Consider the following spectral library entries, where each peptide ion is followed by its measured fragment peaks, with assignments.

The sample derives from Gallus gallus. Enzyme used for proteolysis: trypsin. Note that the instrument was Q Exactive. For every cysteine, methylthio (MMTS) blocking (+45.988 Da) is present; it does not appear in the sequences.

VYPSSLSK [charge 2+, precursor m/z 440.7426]
• 811.373|4.9%
• 753.298|4.4%
• 745.438|5.1%
• 680.336|60.4%
• 676.378|5.3%
• 639.258|11.3%
• 618.346|45.5% = y6
• 614.399|3.1%
• 600.334|4.0% = y6-H2O
• 590.271|9.4%
• 579.332|7.8%
• 565.309|21.0%
• 526.174|15.3%
• 521.293|12.9% = y5
• 508.200|3.4%
• 472.233|3.2%
• 466.241|18.2%
• 456.183|3.4%
• 449.215|4.8%
• 434.258|8.4% = y4
• 432.181|9.9%
• 427.204|5.5%
• 423.674|4.0%
• 416.260|8.8%
• 411.147|18.5%
• 391.163|5.1%
• 385.206|4.2% = int(PSSL)
• 367.200|4.1%
• 357.209|6.9%
• 347.228|4.0% = y3
• 345.169|4.6%
• 339.183|4.1%
• 338.692|3.1%
• 318.111|8.2%
• 309.676|17.9% = y6^2
• 303.177|4.0%
• 301.129|2.7%
• 294.145|6.3%
• 292.135|4.5%
• 286.151|4.6%
• 272.122|11.9% = int(PSS)
• 254.116|11.1%
• 247.075|5.1%
• 235.144|43.3% = a2
• 226.090|5.0%
• 203.091|14.4%
• 201.107|4.3%
• 193.109|2.7%
• 187.108|4.4%
• 185.092|6.0%
• 181.070|7.0%
• 175.102|68.9%
• 157.079|9.6%
• 155.091|3.3%
• 147.110|9.2%
• 136.076|100.0% = Imm-Y
• 130.083|6.3%
• 129.096|16.1%
• 127.087|60.8%
• 120.081|14.5%
• 112.087|3.5%
• 110.072|17.6%
• 104.053|10.1%
• 102.052|2.7%
Estimated probability: 90%
Alternatives: VYPSSISK | 10%

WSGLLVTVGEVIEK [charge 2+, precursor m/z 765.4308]
• 1343.765|12.5%
• 1256.738|14.7% = y12
• 1175.654|14.0%
• 1086.640|42.8% = y10
• 1062.573|16.8%
• 1047.579|10.9%
• 973.558|52.6% = y9
• 949.490|21.8%
• 874.489|58.1% = y8
• 850.422|12.3%
• 773.442|23.9% = y7
• 701.882|8.1%
• 687.360|12.7%
• 674.374|37.4% = y6
• 621.796|8.5%
• 599.340|9.7% = y5-H2O
• 581.325|10.2%
• 557.307|12.4% = b5
• 512.287|10.4%
• 488.308|11.7% = y4
• 486.259|11.2%
• 468.262|14.6%
• 444.225|13.5% = b4
• 427.200|13.1%
• 416.229|22.1% = a4
• 399.200|14.6%
• 389.240|18.8% = y3
• 371.232|16.8% = y3-H2O
• 355.234|14.1%
• 333.195|11.2%
• 331.142|31.9% = b3
• 313.130|39.2% = b3-H2O
• 286.139|8.6% = int(VGE)
• 284.150|16.6%
• 279.087|12.2%
• 276.155|12.9% = y2
• 274.119|18.0% = b2
• 265.069|16.7%
• 258.143|33.3% = y2-H2O
• 246.125|8.7% = a2
• 242.149|16.7%
• 219.117|11.4%
• 215.129|9.6%
• 201.115|23.6%
• 199.130|16.8%
• 197.127|8.0%
• 187.102|24.7%
• 185.146|20.1%
• 183.131|13.4%
• 175.119|19.6%
• 173.128|18.6%
• 171.116|12.2%
• 159.091|100.0% = Imm-W
• 147.113|23.4% = y1
• 143.118|8.1%
• 141.102|8.5%
• 136.076|26.0%
• 132.081|10.9%
• 130.072|42.4%
• 129.097|27.9%
• 120.081|59.3%
• 110.072|19.4%
• 104.053|9.1%
• 101.071|14.2%
Estimated probability: 99%

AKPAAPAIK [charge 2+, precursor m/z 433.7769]
• 777.371|2.5%
• 769.323|1.4%
• 754.380|2.8%
• 738.462|8.2%
• 672.269|4.6%
• 667.415|37.4% = y7
• 653.319|1.6%
• 641.340|9.3%
• 622.283|3.7%
• 618.316|1.2%
• 610.370|1.8%
• 584.392|1.2%
• 570.362|8.0% = y6
• 521.309|7.0% = int(PAAPAI)
• 513.356|5.1%
• 504.241|7.9%
• 499.324|7.5% = y5
• 493.314|3.5%
• 428.287|20.2% = y4
• 408.225|9.1% = int(PAAPA)
• 391.195|1.8%
• 389.214|3.2%
• 385.195|5.3%
• 380.231|1.6%
• 377.695|3.0%
• 369.735|4.9%
• 353.217|1.6% = int(APAI)
• 334.211|24.7% = y7^2
• 321.154|13.8%
• 282.177|4.9%
• 278.155|2.2%
• 270.650|1.4%
• 266.144|2.0%
• 260.198|4.2% = y2
• 251.148|2.6%
• 244.141|1.5%
• 240.129|9.9%
• 237.134|2.1%
• 231.101|1.8%
• 226.121|2.8%
• 223.122|2.1%
• 217.095|1.4%
• 213.094|3.1%
• 209.095|1.4%
• 201.121|4.8%
• 200.135|11.1%
• 195.082|3.9%
• 191.105|1.2%
• 189.099|2.8%
• 183.110|5.5%
• 175.119|17.5%
• 169.096|11.7%
• 167.093|2.2%
• 155.097|5.8%
• 147.110|10.1% = y1
• 143.111|4.0%
• 141.097|6.4%
• 136.076|7.5%
• 129.101|100.0% = y1-H2O
• 120.081|6.2%
• 115.065|3.9%
• 110.071|25.3%
• 104.053|1.3%
• 102.053|4.7%
Estimated probability: 99%

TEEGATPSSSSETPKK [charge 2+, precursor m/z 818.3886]
• 1405.663|7.7% = y14
• 1387.643|4.0%
• 1276.633|16.2% = y13
• 1219.607|5.4% = y12
• 1148.579|28.8% = y11
• 1130.552|4.3% = y11-H2O
• 1047.533|100.0% = y10
• 1029.511|6.0% = y10-H2O
• 950.471|5.4% = y9
• 809.375|10.6% = precursor-H2O^2
• 738.224|4.7%
• 703.346|6.0% = y14^2
• 694.333|6.0% = y14-H2O^2
• 574.793|4.3% = y11^2
• 571.234|8.1% = b6-H2O
• 553.227|9.7%
• 535.216|4.0%
• 524.267|7.0% = y10^2
• 488.183|6.0%
• 473.283|7.6%
• 470.189|10.6% = b5-H2O
• 460.206|3.6%
• 452.176|3.7%
• 424.181|2.9%
• 417.162|4.2% = b4
• 399.151|1.9% = b4-H2O
• 372.260|13.8% = y3
• 369.142|2.0%
• 341.145|11.5%
• 323.135|4.6%
• 316.114|1.6% = int(EEG)
• 295.141|1.5%
• 288.101|7.3%
• 275.207|2.0% = y2
• 240.098|2.4%
• 231.098|25.2% = b2
• 226.155|5.3% = int(PK)
• 213.087|3.9% = b2-H2O
• 203.103|16.9% = a2
• 187.071|1.9% = int(EG)
• 185.091|3.9% = int(PS)
• 175.119|1.5%
• 173.092|2.2% = int(AT)
• 168.065|3.5%
• 147.113|2.9% = y1
• 140.070|2.9%
• 138.055|3.1%
• 135.326|1.2%
• 129.102|5.3% = y1-H2O
• 124.592|1.2%
• 102.056|2.9% = Imm-E
Estimated probability: 99%

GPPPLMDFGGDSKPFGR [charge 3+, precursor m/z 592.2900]
• 1313.583|12.6% = y12
• 1067.534|60.4% = y10
• 982.597|19.1%
• 980.514|40.6%
• 973.548|9.9%
• 957.586|12.2%
• 920.452|19.9% = y9
• 844.502|19.9%
• 810.896|100.0% = y15^2
• 762.366|28.1% = y14^2
• 758.442|14.3%
• 753.326|12.6%
• 732.396|11.6%
• 713.392|32.2%
• 697.313|51.0%
• 691.380|15.9% = y6
• 672.404|17.7%
• 648.364|9.2%
• 645.354|12.8%
• 626.359|10.3%
• 534.261|12.6% = y10^2
• 516.739|31.8%
• 480.745|8.7%
• 476.262|30.6% = y4
• 378.151|10.3%
• 371.228|11.8%
• 358.207|21.2%
• 355.070|18.8%
• 343.233|16.2%
• 314.159|20.2%
• 276.167|10.9%
• 258.145|22.6%
• 245.131|12.5%
• 243.134|22.2%
• 240.134|18.1%
• 235.108|17.3%
• 229.151|36.6%
• 227.175|30.6%
• 215.130|36.0%
• 213.127|8.8%
• 211.144|25.0%
• 207.112|22.2%
• 201.117|31.9%
• 199.165|41.4%
• 187.123|29.2%
• 185.126|32.2%
• 183.142|28.0%
• 175.119|33.0% = y1
• 173.119|38.9%
• 171.102|14.0%
• 169.111|9.9%
• 159.080|19.1%
• 157.124|28.5%
• 155.080|66.5% = b2
• 147.113|16.1%
• 143.118|12.4%
• 136.076|46.3%
• 131.082|17.7%
• 129.100|42.5%
• 127.087|78.2% = a2
• 120.081|62.8% = Imm-F
• 110.072|28.6%
• 104.053|13.7% = Imm-M
• 102.055|11.7%
Estimated probability: 99%

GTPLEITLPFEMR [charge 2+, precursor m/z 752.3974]
• 1345.709|9.3% = y11
• 1304.752|12.8%
• 1248.665|22.8% = y10
• 1135.581|78.7% = y9
• 1117.571|8.6% = y9-H2O
• 1095.520|16.5%
• 1031.625|19.4%
• 1006.539|72.8% = y8
• 962.408|7.1%
• 927.432|10.2%
• 918.543|9.3%
• 901.516|8.0%
• 893.455|100.0% = y7
• 816.391|6.3%
• 792.405|36.6% = y6
• 790.483|14.2%
• 764.370|6.6%
• 717.318|13.1%
• 689.340|8.7%
• 679.322|88.8% = y5
• 677.399|14.3%
• 673.362|6.9% = y11^2
• 662.297|10.4% = y5-NH3
• 628.355|6.4%
• 625.345|7.8%
• 593.331|8.0% = b6-H2O
• 536.309|11.4%
• 498.253|7.9% = b5
• 480.245|11.4% = b5-H2O
• 453.271|16.5% = int(PLEI)
• 425.258|9.9%
• 369.215|7.2% = b4
• 359.193|9.6%
• 355.201|16.3%
• 340.187|68.8% = int(PLE)
• 337.188|6.5%
• 306.159|19.7% = y2
• 294.176|14.4%
• 274.140|7.3%
• 256.131|20.8% = b3
• 249.132|6.3%
• 243.133|8.2% = int(LE)
• 238.119|18.6% = b3-H2O
• 215.134|7.7%
• 211.144|48.7% = int(PL)
• 201.099|8.6%
• 199.143|30.8%
• 197.127|6.5%
• 187.116|8.6%
• 183.148|68.5% = int(PL-CO)
• 175.116|22.1%
• 171.144|51.3%
• 169.101|7.7%
• 159.090|12.6%
• 147.109|8.6%
• 143.115|8.6%
• 141.092|9.4%
• 136.076|20.9%
• 131.086|6.5%
• 129.100|12.1%
• 120.081|31.9% = Imm-F
• 115.087|8.1%
• 110.072|9.4%
• 102.062|7.3%
Estimated probability: 99%